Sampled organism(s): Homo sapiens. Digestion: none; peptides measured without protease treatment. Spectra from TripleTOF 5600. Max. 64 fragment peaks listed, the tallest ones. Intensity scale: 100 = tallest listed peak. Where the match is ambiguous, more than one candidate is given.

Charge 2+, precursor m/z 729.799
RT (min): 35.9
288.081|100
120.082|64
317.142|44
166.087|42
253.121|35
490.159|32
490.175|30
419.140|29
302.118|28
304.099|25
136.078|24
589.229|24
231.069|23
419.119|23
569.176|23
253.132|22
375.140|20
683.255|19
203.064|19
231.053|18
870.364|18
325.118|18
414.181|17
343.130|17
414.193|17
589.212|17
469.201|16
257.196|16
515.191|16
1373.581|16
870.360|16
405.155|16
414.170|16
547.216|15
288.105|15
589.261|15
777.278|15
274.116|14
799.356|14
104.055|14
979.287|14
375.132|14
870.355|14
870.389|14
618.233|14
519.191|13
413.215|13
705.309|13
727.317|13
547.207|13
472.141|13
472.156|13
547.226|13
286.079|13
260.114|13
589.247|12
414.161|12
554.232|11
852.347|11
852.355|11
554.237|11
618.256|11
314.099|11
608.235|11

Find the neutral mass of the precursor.
It comes to 1457.583 Da, via (m/z − 1.00728) × 2.

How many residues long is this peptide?
The peptide is 14 residues long.

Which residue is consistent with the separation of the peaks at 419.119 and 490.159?
The two peaks differ by 71.040; this matches alanine (A), residue mass 71.037.

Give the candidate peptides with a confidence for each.
1. DDGMAVATGSWDSF, probability 0.99

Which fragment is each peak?
104.055 (M immonium), 120.082 (F immonium), 166.087 (y1), 203.064 (a2), 253.121 (y2), 288.081 (b3), 304.099 (int DGM), 375.132 (int DGMA), 419.119 (b4), 472.156 (b5-H2O), 490.159 (b5), 554.232 (y4), 589.229 (b6), 852.355 (y8-H2O), 870.364 (y8)

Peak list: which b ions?
b3, b4, b5 and b6.

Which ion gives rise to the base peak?
The signal at m/z 288.081 is annotated b3: the first 3 residues (DDG), charge 1+.